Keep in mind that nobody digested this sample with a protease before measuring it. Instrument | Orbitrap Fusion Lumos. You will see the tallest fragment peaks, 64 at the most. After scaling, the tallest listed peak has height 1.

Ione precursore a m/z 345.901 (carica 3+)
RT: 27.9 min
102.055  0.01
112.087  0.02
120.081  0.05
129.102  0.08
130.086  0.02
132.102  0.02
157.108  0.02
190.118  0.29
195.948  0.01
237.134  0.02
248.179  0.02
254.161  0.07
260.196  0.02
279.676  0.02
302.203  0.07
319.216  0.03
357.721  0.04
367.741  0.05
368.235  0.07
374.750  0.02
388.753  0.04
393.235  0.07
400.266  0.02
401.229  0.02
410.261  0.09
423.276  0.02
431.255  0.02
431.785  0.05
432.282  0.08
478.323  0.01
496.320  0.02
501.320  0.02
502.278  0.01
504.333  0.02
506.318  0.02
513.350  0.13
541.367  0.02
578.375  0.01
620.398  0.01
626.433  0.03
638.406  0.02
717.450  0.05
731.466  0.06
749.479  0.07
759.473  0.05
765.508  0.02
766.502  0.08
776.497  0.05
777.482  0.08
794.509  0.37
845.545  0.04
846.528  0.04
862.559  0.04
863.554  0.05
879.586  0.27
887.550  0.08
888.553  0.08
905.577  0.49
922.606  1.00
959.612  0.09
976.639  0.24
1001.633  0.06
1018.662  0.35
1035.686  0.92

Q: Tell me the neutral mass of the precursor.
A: 1034.681 Da; that is (m/z − 1.00728) times 3.

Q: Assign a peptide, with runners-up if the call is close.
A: RPRLPRKL, probability 99%

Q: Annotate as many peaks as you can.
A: 132.102 = y1; 260.196 = y2; 513.350 = y4; 626.433 = y5; 879.586 = y7; 254.161 = b2; 410.261 = b3; 620.398 = b5; 776.497 = b6; 388.753 = b6 2+; 496.320 = y4-NH3; 765.508 = y6-NH3; 862.559 = y7-NH3; 431.785 = y7-NH3 2+; 237.134 = b2-NH3; 393.235 = b3-NH3; 506.318 = b4-NH3; 759.473 = b6-NH3; 1035.686 = prec; 112.087 = imm. R-NH3